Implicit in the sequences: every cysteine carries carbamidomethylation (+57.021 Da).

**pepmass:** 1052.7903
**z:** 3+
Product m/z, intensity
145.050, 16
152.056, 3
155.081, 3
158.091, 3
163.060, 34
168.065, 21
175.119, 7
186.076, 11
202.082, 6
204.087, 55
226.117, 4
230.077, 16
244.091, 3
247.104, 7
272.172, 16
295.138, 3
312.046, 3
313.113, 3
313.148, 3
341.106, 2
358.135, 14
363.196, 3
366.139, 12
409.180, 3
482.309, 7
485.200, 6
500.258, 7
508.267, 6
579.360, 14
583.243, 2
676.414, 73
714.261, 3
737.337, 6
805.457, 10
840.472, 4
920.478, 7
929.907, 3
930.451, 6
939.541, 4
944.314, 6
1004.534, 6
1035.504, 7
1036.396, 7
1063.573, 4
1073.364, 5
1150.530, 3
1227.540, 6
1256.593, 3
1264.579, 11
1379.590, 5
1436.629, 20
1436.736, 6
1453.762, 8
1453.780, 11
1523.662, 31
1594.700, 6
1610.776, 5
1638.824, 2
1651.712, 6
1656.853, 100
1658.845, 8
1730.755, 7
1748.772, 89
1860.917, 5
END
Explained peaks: y1 175.12, y3 363.20, y4 500.26, y7 840.47, y8 939.54, y1-NH3 158.09, HexNAc-2H2O oxonium 168.07, HexNAc-H2O oxonium 186.08, HexNAc oxonium 204.09, HexHexNAc oxonium 366.14, Y0 1453.78, Y1 1656.85
First choice: GN[+1702.5813]ETIVNLIHSTR
Assignment confidence: 0.90
Modified residues: an N-glycan of composition HexNAc2Hex8 on N2
Precursor error: -0.2 ppm
Explained intensity: 31%
From protein: Carboxypeptidase E (Cpe, Q00493)
Species: Mus musculus
Measured neutral mass: 3155.349 Da
Residues the ladder does not order: G1-I5, N7-I9, S11-T12

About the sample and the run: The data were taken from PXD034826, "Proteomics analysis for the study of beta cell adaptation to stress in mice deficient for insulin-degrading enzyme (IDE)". The biological material was derived from Mus musculus. Sample details: strain: NOD; material: pancreatic islets. The peptides result from digestion with trypsin. Analysis was carried out on timsTOF. Peaks come from MaxQuant's processed lists, in which most multiply charged fragments are given as 1+.